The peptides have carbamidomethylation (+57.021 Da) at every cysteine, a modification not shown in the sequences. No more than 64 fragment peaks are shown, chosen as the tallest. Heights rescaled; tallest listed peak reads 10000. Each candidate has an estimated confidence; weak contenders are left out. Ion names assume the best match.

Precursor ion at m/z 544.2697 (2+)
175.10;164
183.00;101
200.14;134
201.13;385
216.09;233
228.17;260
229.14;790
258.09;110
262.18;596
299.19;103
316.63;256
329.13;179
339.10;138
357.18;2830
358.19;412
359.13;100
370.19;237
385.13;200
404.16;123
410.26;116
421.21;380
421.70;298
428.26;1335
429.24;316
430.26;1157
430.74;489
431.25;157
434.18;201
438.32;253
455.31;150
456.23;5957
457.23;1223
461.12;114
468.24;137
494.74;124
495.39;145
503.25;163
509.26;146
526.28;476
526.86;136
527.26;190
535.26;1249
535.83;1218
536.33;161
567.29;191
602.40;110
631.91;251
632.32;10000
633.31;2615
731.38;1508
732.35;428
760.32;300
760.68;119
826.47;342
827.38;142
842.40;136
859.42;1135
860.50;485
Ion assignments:
262.18  y2
434.18  y4
632.32  y6
316.63  y6++
731.38  y7
859.42  y8
430.26  y8++
229.14  b2
357.18  b3
456.23  b4
826.47  b8
421.21  y8-H2O++
438.32  b4-H2O
201.13  a2
428.26  a4
358.19  b3 13C
457.23  b4 13C
633.31  y6 13C
732.35  y7 13C
827.38  b8 13C
860.50  y8 13C
Proposed sequence: VEQVPTGDSR (confidence 99%)
PTMs: none
Error: -5.2 ppm
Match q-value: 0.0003
Species: Prymnesium parvum
Neutral mass: 1086.525 Da

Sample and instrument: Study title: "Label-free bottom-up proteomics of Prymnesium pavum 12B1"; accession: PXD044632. The sample comes from Prymnesium parvum. Recorded for this sample: strain: 12B1; material: lyophilized cell pellet; extract: tryptic peptides (urea/SDS lysate). Protein cleavage by trypsin. For these measurements the instrument was Orbitrap Fusion and fragmentation was done by CID. Fragment tolerance: 0.5 m/z.